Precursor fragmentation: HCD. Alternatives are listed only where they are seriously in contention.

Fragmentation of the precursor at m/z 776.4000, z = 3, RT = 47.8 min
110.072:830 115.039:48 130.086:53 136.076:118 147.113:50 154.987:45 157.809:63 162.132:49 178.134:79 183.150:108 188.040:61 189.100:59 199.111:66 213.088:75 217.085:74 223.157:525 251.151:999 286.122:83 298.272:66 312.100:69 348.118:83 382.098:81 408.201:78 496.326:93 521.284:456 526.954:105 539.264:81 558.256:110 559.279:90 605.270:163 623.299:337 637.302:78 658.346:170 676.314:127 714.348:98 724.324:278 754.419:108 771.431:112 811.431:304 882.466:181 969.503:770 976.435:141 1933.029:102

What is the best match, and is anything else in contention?
HLGVNHIDTEELSAGEEHLVK - good, 90%

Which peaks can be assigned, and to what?
imm H at 110.07 | y1-NH3 at 130.09 | y1 at 147.11 | a2 at 223.16 | b2 at 251.15 | int(GVNH) at 408.20 | y4 at 496.33 | b5 at 521.28 | b11++ at 623.30 | b6 at 658.35 | b13-H2O++ at 714.35 | y6 at 754.42 | b7 at 771.43 | y7 at 811.43 | y8 at 882.47 | y9 at 969.50